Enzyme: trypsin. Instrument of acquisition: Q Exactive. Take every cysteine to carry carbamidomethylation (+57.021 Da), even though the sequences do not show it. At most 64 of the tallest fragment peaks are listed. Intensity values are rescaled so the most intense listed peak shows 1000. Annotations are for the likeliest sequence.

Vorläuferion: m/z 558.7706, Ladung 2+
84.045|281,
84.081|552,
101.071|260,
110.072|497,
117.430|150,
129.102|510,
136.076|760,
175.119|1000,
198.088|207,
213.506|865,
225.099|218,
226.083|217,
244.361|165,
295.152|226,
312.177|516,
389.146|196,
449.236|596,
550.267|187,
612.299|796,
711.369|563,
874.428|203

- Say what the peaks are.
  175.119 is y1+ +R, 312.177 is y2+ +H, 449.236 is y3+ +H, 612.299 is y4+ +Y, 711.369 is y5+ +V, 874.428 is y6+ +Y, 295.152 is y2-NH3+, 225.099 is b2-H2O+, 226.083 is b2-NH3+, 389.146 is b3-NH3+, 101.071 is a1+, 84.045 is Imm-Q-NH3, 110.072 is Imm-H, 136.076 is Imm-Y

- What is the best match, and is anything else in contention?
  QNYVYHHR (0.99)

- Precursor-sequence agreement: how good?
  Compared with the calculated m/z (558.7703), the error amounts to +0.5 ppm.